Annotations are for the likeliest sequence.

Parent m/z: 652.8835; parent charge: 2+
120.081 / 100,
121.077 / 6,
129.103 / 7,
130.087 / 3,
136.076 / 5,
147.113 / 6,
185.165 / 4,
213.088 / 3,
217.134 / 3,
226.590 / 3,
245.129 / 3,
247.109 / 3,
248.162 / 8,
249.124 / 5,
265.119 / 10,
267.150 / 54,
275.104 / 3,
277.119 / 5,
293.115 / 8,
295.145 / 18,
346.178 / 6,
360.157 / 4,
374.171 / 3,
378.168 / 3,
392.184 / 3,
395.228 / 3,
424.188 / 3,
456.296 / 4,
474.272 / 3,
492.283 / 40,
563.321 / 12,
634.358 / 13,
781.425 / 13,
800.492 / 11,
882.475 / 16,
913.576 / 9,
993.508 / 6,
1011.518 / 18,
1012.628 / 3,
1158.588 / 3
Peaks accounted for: 129.103 = y1-18, 130.087 = y1-17, 136.076 = immonium Y, 147.113 = y1, 265.119 = a2, 275.104 = b2-18, 293.115 = b2, 374.171 = b3-18, 392.184 = b3, 800.492 = y7, 913.576 = y8
Best hit: EYVLGLQLELK (probable, 90%)
Formula: C61H101N13O18
Calculated monoisotopic mass: 1303.7388 Da
Mass error: +10.5 ppm
Measured neutral mass: 1303.752 Da
Order not shown by the fragments: E1-Y2, G5-L10
Apparently also in the isolation window: FFETFAAPFTK (2+), giving 248.162 = y2, 295.145 = b2, 395.228 = y3, 424.188 = b3, 492.283 = y4, 563.321 = y5, 634.358 = y6, 781.425 = y7, 882.475 = y8, 1011.518 = y9, 1158.588 = y10

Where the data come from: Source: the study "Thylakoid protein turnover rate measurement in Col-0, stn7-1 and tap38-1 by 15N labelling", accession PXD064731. Organism(s): Arabidopsis thaliana. The sample: strain: Col-0; genotype: wild type; treatment: 15N metabolic labelling. The sample was digested using trypsin. Spectra were acquired by HCD fragmentation; the instrument was Orbitrap Exploris 240.